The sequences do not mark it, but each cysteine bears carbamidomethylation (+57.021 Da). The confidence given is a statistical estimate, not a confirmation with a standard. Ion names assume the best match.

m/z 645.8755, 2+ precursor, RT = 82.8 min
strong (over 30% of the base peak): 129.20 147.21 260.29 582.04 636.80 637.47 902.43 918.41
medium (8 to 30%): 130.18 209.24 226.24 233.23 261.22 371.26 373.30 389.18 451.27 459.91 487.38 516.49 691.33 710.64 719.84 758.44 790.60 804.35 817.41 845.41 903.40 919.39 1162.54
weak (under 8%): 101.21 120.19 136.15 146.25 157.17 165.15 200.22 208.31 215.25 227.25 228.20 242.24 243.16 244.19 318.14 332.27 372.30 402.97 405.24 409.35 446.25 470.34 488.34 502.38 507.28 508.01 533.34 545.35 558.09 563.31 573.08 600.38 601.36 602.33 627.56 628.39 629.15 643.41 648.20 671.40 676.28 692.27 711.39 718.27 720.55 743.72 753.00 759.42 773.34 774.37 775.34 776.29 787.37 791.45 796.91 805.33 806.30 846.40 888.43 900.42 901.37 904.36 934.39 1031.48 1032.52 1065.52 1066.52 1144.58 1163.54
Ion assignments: y1 = 147.21; y2 = 260.29; y3 = 373.30; y4 = 487.38; y5 = 600.38; y6 = 671.40; y7 = 758.44; y8 = 845.41; y9 = 902.43; y10 = 1065.52; y11 = 1162.54; y11^2 = 582.04; b2 = 226.24; b3 = 389.18; b4 = 446.25; b7 = 691.33; b8 = 804.35; b9 = 918.41; b9^2 = 459.91; b10 = 1031.48; y1-H2O = 129.20; y2-H2O = 242.24; y4-NH3 = 470.34; b2-NH3 = 209.24; b3-H2O = 371.26; b6-H2O = 602.33; b8-NH3 = 787.37; b9-H2O = 900.42; b9-NH3 = 901.37; a1 = 101.21; p-H2O^2 = 636.80; immonium Y = 136.15; y4 13C = 488.34; y5 13C = 601.36; b7 13C = 692.27; y7 13C = 759.42; b8 13C = 805.33; y8 13C = 846.40; y9 13C = 903.40; b9 13C = 919.39; b10 13C = 1032.52; y10 13C = 1066.52; y11 13C = 1163.54
First choice: KPYGSSAINILK
Match probability: 0.99
Other possibilities: none found
Elemental formula: C59H99N15O17
Explained intensity: 61%
Cleavages seen: 11 of 11
Observed mass: 1289.736 Da

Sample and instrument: Proteolysis: trypsin. Dissociation method: HCD. Fragment masses are of low resolution, good to about 0.5 m/z.